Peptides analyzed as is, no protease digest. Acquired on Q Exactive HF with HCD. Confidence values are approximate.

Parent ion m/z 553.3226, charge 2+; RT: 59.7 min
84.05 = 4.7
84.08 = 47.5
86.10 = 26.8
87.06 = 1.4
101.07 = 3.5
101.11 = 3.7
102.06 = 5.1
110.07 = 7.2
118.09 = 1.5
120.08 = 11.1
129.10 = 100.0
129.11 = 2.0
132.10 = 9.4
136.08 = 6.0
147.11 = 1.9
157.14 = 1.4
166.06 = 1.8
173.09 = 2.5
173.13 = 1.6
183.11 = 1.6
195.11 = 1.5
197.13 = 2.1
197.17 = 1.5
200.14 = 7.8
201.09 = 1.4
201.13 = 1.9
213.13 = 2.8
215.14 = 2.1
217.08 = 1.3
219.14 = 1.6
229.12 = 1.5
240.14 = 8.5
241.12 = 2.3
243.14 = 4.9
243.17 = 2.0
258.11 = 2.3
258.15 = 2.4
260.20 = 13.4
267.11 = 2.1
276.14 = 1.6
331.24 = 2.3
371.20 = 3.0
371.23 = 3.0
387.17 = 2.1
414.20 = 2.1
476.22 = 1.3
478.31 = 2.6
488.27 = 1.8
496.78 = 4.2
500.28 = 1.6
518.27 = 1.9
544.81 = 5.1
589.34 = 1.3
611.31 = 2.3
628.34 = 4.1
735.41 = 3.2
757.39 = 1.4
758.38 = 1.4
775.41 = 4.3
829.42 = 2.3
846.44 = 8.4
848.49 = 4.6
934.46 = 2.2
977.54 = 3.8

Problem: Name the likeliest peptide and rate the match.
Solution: KELEQFAKL [99%]

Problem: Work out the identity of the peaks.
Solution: 84.05 (imm. E-H2O), 84.08 (imm. K-NH3), 86.10 (imm. L/I), 101.07 (imm. Q), 101.11 (a1), 102.06 (imm. E), 120.08 (imm. F), 132.10 (y1), 240.14 (b2-H2O), 241.12 (b2-NH3), 243.17 (y2-NH3), 258.15 (b2), 260.20 (y2), 331.24 (y3), 371.20 (int. LEQ), 371.23 (b3), 476.22 (int. EQFA), 478.31 (y4), 500.28 (b4), 518.27 (int. LEQF), 544.81 (precursor-NH3^2+), 589.34 (y5-NH3), 611.31 (b5-NH3), 628.34 (b5), 735.41 (y6), 757.39 (b6-H2O), 758.38 (b6-NH3), 775.41 (b6), 829.42 (b7-NH3), 846.44 (b7), 848.49 (y7), 977.54 (y8)